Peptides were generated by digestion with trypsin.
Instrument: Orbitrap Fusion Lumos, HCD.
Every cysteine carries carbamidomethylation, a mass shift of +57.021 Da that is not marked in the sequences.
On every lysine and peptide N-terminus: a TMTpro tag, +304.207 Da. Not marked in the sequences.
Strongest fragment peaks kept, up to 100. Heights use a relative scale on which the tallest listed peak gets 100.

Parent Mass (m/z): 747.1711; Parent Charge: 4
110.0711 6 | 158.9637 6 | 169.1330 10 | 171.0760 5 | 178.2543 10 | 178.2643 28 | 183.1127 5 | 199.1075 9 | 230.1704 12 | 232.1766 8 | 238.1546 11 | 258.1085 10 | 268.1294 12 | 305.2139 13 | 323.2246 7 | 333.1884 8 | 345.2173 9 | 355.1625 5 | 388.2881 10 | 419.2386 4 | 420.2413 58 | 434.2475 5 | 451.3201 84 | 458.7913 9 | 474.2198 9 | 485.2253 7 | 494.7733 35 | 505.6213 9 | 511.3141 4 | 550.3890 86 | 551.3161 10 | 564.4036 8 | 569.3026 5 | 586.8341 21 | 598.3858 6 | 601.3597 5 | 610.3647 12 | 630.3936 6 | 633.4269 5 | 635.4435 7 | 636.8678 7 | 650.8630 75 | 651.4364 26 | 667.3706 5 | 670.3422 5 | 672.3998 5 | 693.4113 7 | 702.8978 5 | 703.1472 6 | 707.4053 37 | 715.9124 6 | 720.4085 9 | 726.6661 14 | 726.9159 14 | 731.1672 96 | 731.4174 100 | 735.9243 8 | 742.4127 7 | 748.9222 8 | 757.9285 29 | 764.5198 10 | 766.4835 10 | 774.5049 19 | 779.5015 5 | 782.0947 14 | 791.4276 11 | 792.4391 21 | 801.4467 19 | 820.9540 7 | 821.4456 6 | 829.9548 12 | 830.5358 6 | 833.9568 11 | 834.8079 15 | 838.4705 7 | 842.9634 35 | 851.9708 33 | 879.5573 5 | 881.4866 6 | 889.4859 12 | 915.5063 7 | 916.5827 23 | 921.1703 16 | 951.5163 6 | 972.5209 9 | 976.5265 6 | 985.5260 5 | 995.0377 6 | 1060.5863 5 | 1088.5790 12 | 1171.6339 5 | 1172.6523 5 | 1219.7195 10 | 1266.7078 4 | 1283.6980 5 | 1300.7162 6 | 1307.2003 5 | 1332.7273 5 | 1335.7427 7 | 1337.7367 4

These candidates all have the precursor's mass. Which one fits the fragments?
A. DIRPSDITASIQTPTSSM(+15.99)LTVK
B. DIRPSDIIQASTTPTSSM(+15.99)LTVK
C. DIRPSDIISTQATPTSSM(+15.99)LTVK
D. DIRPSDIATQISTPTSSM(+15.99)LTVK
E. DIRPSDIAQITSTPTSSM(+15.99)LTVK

Answer: E

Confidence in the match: very strong, 99%
Assigned peaks:
mz,ion
199.1075,int TP
305.2139,intact tag
345.2173,b3++
420.2413,b1
451.3201,y1
494.7733,b6++
550.3890,y2
551.3161,b7++
586.8341,b8++
633.4269,y3-H2O
650.8630,b9++
651.4364,y3
672.3998,b3-NH3
707.4053,b10++
731.1672,precursor-CH4SO++++
731.4174,precursor-CH4SO++++ isotope
748.9222,b11-H2O++
757.9285,b11++
764.5198,y4
792.4391,b12-H2O++
801.4467,b12++
842.9634,b13-H2O++
851.9708,b13++
985.5260,b16-H2O++
1172.6523,b8
1219.7195,y9-CH4SO
1300.7162,b9